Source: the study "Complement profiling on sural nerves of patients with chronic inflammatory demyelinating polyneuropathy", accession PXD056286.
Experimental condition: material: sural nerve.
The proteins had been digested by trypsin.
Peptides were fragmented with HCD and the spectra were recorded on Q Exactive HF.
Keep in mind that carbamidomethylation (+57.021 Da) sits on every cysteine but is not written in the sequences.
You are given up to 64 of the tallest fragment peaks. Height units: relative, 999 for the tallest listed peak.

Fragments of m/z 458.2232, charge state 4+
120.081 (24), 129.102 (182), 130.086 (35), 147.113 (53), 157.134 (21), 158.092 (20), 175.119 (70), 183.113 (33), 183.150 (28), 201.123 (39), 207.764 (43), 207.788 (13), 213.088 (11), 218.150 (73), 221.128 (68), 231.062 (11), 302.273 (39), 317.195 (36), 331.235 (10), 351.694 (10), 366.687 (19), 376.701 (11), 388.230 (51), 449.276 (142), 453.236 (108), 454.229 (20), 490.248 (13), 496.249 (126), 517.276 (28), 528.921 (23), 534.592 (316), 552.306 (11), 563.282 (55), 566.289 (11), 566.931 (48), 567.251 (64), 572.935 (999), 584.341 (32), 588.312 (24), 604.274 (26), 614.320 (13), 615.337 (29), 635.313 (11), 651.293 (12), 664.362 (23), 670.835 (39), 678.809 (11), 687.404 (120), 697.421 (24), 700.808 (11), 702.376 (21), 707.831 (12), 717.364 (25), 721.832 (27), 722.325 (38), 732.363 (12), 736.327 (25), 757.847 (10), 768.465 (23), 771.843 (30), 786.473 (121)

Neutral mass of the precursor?
It comes to 1828.864 Da, via (m/z − 1.00728) × 4.

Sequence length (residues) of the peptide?
16 residues.

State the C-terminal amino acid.
Residue: arginine (R).

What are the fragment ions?
y1 +R at 175.119, y3 +AA at 317.195, y4 +A at 388.230, y5 +E at 517.276, y6 +A at 588.312, y7 +E at 717.364, y12^3+ at 453.236, y13^3+ +E at 496.249, y14^3+ +D at 534.592, y15^3+ +D at 572.935, b12^2+ at 721.832, b14^3+ +AA at 528.921, y1-17 at 158.092, y11-17^2+ at 635.313, y12-17^2+ at 670.835, a2 at 201.123, internal-DD at 231.062

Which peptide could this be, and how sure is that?
  LDDEARQREEAEAAAR: 0.99
Further peaks fit a co-eluting peptide: KVENLIAK/2 at m/z 457.79, with y1 at 147.113, y2 at 218.150, y3 at 331.235, b5 at 584.341, y6 at 687.404, b6 at 697.421, b7 at 768.465, y7 at 786.473